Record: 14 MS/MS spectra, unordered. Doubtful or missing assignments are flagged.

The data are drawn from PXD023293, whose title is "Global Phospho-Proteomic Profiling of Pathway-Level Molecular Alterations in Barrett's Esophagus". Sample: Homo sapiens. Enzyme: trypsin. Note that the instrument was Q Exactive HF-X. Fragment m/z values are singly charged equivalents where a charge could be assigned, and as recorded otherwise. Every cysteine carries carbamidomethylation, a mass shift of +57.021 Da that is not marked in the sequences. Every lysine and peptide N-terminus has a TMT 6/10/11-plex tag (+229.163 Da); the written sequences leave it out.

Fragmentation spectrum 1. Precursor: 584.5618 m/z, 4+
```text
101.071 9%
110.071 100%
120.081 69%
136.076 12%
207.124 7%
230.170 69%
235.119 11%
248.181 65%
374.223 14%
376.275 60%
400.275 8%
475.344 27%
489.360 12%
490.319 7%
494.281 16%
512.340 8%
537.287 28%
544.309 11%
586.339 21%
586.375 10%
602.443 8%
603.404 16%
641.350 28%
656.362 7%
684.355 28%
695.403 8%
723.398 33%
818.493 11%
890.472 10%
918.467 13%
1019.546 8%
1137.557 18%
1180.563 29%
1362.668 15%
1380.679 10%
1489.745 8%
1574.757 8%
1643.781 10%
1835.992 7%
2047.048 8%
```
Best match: no reliable match

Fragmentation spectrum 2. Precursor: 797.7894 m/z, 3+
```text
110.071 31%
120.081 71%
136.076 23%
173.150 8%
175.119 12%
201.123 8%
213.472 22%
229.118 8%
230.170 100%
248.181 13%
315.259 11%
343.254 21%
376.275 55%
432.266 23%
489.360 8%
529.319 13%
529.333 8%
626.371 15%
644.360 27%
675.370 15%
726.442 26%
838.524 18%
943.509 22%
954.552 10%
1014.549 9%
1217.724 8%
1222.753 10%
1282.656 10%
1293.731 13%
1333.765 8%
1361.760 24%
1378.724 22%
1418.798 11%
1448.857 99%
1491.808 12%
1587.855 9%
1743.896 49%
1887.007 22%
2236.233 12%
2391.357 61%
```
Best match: IWDLADPEGKGFLDK
Certainty: 90%
PTMs: only the fixed ones
Matched peaks:
230.170  tag ion
1448.857  y9+
120.081  imm(F)
2391.357  precursor+
376.275  y1+
644.360  b3+
943.509  b6+
343.254  b1+
315.259  a1+
1222.753  y7+
529.333  b2+

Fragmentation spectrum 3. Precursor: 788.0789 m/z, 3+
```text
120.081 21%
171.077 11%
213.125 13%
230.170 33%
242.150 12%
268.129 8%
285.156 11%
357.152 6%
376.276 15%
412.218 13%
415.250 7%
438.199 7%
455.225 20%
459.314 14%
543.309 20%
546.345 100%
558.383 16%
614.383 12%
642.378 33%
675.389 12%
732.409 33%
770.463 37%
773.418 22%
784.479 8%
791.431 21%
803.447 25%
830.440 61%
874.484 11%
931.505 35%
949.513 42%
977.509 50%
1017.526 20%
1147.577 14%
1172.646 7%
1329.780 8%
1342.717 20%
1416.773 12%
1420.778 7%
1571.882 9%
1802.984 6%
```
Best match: no confident match

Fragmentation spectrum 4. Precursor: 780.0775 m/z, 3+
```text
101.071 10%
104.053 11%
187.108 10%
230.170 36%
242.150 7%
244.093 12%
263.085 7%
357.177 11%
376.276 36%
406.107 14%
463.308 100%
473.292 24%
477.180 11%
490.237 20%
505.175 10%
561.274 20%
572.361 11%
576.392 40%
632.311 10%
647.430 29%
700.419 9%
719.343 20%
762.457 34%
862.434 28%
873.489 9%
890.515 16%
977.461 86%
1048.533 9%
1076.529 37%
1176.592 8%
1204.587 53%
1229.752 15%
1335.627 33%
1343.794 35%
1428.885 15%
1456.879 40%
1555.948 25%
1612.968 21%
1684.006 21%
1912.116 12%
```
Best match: unassigned

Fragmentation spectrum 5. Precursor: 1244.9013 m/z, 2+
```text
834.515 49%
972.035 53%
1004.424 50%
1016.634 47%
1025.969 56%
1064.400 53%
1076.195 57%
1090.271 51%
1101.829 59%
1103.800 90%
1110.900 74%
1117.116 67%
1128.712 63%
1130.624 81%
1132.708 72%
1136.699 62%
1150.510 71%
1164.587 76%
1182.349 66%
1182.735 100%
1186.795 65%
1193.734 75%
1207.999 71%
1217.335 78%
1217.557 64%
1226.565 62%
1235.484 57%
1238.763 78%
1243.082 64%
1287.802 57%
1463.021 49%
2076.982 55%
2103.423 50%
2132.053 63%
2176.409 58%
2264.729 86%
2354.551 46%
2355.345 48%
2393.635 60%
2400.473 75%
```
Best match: not identified

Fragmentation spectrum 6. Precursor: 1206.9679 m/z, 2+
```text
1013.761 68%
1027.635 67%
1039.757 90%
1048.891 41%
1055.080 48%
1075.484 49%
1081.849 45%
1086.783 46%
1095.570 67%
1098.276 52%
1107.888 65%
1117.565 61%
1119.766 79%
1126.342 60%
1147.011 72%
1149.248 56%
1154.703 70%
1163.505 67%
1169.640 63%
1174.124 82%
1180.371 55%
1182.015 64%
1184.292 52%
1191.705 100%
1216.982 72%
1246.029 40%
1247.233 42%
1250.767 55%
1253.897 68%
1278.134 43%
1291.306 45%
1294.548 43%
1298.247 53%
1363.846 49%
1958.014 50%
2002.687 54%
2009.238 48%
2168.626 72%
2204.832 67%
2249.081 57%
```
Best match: unassigned

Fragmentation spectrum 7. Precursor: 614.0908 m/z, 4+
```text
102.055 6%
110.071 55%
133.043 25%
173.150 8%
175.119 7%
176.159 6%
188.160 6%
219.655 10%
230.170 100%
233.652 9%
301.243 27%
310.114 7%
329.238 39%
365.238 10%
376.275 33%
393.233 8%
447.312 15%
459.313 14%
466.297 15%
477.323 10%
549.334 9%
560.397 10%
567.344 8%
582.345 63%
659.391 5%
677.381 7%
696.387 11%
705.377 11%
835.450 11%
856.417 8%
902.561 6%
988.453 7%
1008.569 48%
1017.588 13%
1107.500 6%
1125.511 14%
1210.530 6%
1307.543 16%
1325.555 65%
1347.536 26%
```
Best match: unassigned

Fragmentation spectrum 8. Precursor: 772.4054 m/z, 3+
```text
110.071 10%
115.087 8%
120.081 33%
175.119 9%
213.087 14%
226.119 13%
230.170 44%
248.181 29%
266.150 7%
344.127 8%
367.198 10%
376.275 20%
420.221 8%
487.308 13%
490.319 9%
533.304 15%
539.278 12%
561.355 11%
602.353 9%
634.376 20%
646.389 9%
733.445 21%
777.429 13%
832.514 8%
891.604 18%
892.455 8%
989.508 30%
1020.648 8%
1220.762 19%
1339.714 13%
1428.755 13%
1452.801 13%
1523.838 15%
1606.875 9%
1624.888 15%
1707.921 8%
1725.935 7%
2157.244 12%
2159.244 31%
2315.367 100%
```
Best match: unassigned

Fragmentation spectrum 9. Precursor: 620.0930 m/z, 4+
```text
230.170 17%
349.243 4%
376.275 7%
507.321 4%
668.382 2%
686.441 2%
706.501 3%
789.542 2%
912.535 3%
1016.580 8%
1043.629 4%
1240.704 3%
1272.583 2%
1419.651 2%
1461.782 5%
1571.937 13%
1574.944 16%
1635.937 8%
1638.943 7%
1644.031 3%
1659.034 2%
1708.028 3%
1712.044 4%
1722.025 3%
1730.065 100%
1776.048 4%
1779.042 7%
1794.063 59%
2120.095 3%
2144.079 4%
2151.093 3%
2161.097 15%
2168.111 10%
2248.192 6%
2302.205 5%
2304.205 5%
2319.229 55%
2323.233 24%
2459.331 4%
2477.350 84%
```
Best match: NAEKDFCKEYEK
Certainty: 90%
PTMs: only the fixed ones
Matched peaks:
2477.350  precursor+
230.170  tag ion
1016.580  b5+
376.275  y1+
1461.782  y7+
668.382  y3+

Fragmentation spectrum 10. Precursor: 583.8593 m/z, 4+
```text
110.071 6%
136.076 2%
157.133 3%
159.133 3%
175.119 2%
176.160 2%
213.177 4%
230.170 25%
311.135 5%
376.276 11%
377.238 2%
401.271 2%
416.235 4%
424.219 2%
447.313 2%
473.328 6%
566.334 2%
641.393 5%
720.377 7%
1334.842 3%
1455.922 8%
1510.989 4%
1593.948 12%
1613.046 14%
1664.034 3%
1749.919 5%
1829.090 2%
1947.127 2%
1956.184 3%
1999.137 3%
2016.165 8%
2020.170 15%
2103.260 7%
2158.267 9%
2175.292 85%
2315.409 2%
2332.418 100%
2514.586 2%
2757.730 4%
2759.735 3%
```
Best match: FVEDTKKGVHQK
Certainty: 90%
PTMs: only the fixed ones
Matched peaks:
2332.418  precursor+
230.170  tag ion
1613.046  y8+
376.276  y1+
720.377  b4+
110.071  imm(H)
641.393  y3+
1956.184  y11+
377.238  b1+
1829.090  b10+

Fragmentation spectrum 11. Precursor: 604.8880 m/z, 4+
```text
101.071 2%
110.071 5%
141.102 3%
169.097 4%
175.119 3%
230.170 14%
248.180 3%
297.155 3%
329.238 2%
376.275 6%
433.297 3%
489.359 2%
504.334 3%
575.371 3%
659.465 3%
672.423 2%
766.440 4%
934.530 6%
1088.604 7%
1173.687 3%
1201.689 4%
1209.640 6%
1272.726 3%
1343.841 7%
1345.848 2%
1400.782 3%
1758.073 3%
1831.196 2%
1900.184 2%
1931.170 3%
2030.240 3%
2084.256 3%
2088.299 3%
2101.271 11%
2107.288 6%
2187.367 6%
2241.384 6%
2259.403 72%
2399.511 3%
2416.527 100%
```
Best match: VQESLKKQEGLLK
Certainty: 90%
PTMs: only the fixed ones
Matched peaks:
2416.527  precursor+
230.170  tag ion
376.275  y1+
2088.299  y12+
659.465  y4+
1758.073  b9+
1831.196  y10+
329.238  b1+
101.071  imm(Q)
489.359  y2+

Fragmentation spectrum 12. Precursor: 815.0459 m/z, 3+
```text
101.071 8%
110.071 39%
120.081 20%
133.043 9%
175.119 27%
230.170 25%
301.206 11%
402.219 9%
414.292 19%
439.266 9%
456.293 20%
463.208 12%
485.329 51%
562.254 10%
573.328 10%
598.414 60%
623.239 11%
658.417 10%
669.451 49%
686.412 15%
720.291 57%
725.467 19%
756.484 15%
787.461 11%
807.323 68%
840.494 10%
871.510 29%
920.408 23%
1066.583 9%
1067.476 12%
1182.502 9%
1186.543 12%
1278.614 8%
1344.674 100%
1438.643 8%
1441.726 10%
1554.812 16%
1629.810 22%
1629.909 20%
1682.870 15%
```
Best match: AIAIASDM[Oxidation]QDDFISPCGACR
Certainty: 99%
PTMs: oxidation on M8
Matched peaks:
807.323  y7+
598.414  b4+
720.291  y6+
485.329  b3+
669.451  b5+
871.510  b7+
175.119  y1+
230.170  tag ion
920.408  y8+
120.081  imm(F)
414.292  b2+
756.484  b6+
463.208  y4+
1067.476  y9+
301.206  b1+
623.239  y5+
1182.502  y10+
133.043  imm(C(cam))
101.071  imm(Q)

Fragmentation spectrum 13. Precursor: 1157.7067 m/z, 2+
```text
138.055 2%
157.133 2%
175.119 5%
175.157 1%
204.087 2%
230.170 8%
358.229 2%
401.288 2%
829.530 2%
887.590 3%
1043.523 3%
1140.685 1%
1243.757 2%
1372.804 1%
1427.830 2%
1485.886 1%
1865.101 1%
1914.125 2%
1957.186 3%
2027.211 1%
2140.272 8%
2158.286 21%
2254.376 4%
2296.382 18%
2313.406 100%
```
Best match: QNKLEQVEKELLR
Certainty: 99%
PTMs: only the fixed ones
Matched peaks:
230.170  tag ion
175.119  y1+
1957.186  y12+
887.590  y5+
1914.125  b10+
1243.757  y8+
401.288  y3+
358.229  b1+
1427.830  b8+
829.530  b3+
1485.886  y10+
2027.211  b11+
1372.804  y9+

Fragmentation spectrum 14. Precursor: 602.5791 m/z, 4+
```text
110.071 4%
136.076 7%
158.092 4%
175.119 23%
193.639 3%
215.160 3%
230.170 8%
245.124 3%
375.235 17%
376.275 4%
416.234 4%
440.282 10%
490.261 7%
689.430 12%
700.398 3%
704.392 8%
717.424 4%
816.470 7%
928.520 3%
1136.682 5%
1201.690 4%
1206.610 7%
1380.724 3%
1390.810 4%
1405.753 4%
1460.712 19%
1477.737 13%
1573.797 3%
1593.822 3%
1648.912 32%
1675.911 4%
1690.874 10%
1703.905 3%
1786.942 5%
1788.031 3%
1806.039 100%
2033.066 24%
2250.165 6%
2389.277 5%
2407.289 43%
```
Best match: RQNSVNSGMLLPM[Oxidation]SKDR
Certainty: 50%
Alternative assignments: RQNSVNSGM[Oxidation]LLPMSKDR - 40%
Positional isomers that this scan does not fully resolve.
Matched peaks (first sequence):
2407.289  precursor+
175.119  y1+
230.170  tag ion
158.092  y1-NH3+
1593.822  y12+
928.520  b6+
193.639  b1++